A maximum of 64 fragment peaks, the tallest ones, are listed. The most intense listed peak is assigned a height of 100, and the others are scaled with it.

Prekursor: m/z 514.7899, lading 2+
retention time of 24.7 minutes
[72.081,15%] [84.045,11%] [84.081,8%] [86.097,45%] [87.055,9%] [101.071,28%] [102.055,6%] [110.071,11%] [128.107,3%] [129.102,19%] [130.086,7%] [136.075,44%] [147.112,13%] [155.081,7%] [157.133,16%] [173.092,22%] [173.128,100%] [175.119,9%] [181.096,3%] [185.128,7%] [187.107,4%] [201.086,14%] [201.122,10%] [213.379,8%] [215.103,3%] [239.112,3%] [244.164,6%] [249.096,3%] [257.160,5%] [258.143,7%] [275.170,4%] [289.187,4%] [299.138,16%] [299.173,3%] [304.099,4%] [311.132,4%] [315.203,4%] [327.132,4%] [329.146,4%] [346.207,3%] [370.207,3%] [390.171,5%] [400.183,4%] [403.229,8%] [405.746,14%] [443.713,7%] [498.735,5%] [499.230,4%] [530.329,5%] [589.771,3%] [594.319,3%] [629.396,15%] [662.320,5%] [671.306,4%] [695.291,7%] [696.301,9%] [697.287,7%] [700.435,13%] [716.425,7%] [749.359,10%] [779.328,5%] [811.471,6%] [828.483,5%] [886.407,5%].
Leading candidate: AEQAIINAAK - confident
Modified residues: none | Elemental formula: C44H77N13O15 | Error: -0.9 ppm | Explained intensity: 40% | Cleavages seen: 6 of 9 | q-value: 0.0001 | Observed mass: 1027.565 Da
Marked peaks: 84.045 imm(E-H2O), 84.081 imm(K-NH3), 86.097 imm(L/I), 87.055 imm(N), 101.071 imm(Q), 102.055 imm(E), 129.102 y1-H2O, 130.086 y1-NH3, 147.112 y1, 173.092 a2, 201.086 b2, 201.122 y2-NH3, 289.187 y3, 299.173 int INA, 311.132 b3-H2O, 315.203 y6^2, 329.146 b3, 370.207 int INAA, 400.183 b4, 403.229 y4, 629.396 y6, 700.435 y7, 811.471 y8-NH3, 828.483 y8

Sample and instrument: Species: Maribacter sp. MAR_2009_72. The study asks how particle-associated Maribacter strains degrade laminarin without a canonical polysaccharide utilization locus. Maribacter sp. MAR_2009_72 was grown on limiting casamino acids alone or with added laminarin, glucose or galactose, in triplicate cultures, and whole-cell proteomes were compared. The sample: strain: MAR_2009_72 (DSM 29384); material: cells; medium: HaHa_100V with 0.3 g/L casamino acids; treatment: galactose; dose: 2 g/L; time: harvest at OD600 0.25. The enzyme used for digestion was trypsin. Spectra were recorded on Q Exactive HF using HCD fragmentation.